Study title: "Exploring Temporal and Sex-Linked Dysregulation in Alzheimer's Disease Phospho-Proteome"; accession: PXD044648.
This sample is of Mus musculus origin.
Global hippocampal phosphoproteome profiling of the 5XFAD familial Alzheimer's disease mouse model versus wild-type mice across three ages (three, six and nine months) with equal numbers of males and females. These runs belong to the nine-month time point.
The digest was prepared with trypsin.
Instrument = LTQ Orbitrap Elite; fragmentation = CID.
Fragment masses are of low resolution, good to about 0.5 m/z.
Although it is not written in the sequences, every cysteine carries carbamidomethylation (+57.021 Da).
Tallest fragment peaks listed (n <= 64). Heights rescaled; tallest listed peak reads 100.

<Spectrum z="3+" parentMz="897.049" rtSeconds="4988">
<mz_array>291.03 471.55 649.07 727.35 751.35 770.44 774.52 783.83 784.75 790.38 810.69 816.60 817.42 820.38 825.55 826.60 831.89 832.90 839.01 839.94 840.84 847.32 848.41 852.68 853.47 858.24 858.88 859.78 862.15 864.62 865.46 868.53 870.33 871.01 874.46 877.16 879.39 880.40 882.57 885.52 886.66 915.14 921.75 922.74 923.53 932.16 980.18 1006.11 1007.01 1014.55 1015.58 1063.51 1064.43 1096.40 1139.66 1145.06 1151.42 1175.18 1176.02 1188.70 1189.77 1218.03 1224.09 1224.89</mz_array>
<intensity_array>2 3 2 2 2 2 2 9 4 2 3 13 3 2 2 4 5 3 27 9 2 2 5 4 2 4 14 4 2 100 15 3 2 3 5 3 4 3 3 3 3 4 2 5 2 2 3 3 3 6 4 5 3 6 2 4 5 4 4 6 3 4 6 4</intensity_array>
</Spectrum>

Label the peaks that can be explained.
y7 = 727.35, y12²⁺ = 649.07, y16²⁺ = 839.01, y18²⁺ +DS[Phospho] = 980.18, y19²⁺ +S[Phospho] = 1063.51, y20²⁺ +Y = 1145.06, y21²⁺ +S = 1188.70, y22²⁺ +A = 1224.09, y22³⁺ = 816.60, y19-H3PO4²⁺ = 1014.55, y21-H3PO4²⁺ = 1139.66, y22-H3PO4²⁺ = 1175.18, y22-H3PO4³⁺ = 783.83, parent-H3PO4³⁺ = 864.62

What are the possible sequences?
LEASYS[Phospho]DS[Phospho]PPGEEDLLVHVAEGSK
ID confidence: 95%
Also possible: none in contention

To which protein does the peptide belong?
Autophagy-related protein 9A (Atg9a, Q68FE2), residues 11 to 34.

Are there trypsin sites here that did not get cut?
Count: 0.

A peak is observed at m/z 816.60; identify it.
m/z 816.60, ion y22³⁺, the last 22 residues (ASYSDSPPGEEDLLVHVAEGSK), charge 3+.

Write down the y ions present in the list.
y7, y12, y16, y18, y19, y20, y21 and y22.